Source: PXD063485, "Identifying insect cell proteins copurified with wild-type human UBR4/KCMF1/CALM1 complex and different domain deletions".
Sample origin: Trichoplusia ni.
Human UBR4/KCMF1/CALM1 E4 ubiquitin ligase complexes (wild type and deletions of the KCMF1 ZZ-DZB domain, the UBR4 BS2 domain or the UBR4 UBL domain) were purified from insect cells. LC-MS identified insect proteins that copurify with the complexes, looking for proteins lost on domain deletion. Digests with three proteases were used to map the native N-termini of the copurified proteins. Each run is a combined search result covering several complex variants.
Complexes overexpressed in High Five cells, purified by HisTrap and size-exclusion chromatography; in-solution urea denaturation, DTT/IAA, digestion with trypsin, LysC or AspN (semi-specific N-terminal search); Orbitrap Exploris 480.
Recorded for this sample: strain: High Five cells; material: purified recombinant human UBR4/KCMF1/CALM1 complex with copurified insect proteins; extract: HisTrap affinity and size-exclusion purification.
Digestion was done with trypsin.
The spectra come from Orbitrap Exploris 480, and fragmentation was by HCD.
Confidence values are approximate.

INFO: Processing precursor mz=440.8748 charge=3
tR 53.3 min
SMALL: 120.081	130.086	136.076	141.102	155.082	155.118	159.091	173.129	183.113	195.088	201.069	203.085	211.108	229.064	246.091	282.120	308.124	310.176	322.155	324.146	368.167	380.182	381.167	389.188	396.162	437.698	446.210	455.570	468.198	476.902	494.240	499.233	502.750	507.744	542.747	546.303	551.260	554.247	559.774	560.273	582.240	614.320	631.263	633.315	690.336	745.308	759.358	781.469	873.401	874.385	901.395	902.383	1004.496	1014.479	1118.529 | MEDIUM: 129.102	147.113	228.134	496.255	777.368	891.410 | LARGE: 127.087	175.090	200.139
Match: AMNLNSGHWYK (99%)
PTMs: none | Bonds covered: 9 of 10 | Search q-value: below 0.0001 | Source protein: NFX1-type zinc finger-containing protein 1-like (LOC113498514, A0A7E5W1E6) | Location: 1950-1960 | Species: Trichoplusia ni | Residues the ladder does not order: A1-M2
Ions assigned:
129.102: y1-H2O
130.086: y1-NH3
136.076: immonium Y
147.113: y1
159.091: immonium W
175.090: a2
195.088: GH internal
200.139: NL-CO internal
203.085: b2
228.134: NL internal
246.091: MN internal
282.120: SGH internal
310.176: y2
324.146: HW internal
380.182: y6-H2O++
381.167: GHW internal
389.188: y6++
396.162: NSGH internal
437.698: y7-NH3++
446.210: y7++
468.198: SGHW internal
494.240: y8-NH3++
496.255: y3
502.750: y8++
551.260: y9-NH3++
559.774: y9++
560.273: y9++ iso1
633.315: y4
690.336: y5
759.358: y6-H2O
777.368: y6
873.401: y7-H2O
874.385: y7-NH3
891.410: y7
1004.496: y8
1118.529: y9